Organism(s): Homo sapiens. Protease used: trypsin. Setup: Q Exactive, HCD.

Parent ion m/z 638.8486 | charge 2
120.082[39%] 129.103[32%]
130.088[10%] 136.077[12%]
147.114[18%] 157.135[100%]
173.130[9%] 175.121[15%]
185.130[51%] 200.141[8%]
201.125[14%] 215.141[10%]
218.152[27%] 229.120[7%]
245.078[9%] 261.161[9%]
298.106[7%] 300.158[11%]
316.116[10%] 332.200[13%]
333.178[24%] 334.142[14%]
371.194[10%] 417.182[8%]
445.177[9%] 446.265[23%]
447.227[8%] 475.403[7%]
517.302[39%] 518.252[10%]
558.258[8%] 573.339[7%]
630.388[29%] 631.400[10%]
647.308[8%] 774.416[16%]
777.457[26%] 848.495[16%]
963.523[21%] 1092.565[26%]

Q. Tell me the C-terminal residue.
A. Lysine, K.

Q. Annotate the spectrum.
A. [(120.082, "imm F"), (129.103, "y1-H2O"), (130.088, "y1-NH3"), (147.114, "y1"), (157.135, "a2"), (185.130, "b2"), (200.141, "y2-H2O"), (201.125, "y2-NH3"), (218.152, "y2"), (229.120, "ID internal"), (245.078, "ED internal"), (261.161, "FL internal"), (298.106, "EDA-H2O internal"), (300.158, "AID internal"), (316.116, "EDA internal"), (332.200, "AFL internal"), (333.178, "y3"), (334.142, "DAF internal"), (371.194, "AIDA internal"), (446.265, "y4"), (447.227, "DAFL internal"), (517.302, "y5"), (630.388, "y6"), (647.308, "b6"), (777.457, "y7"), (848.495, "y8"), (963.523, "y9"), (1092.565, "y10")]

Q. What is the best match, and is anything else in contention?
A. ALEDAFLAIDAK
Confidence in the match: confident

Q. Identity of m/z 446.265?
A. m/z 446.265 is y4: the last 4 residues (IDAK), charge 1+.

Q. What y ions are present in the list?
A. y1, y2, y3, y4, y5, y6, y7, y8, y9 and y10.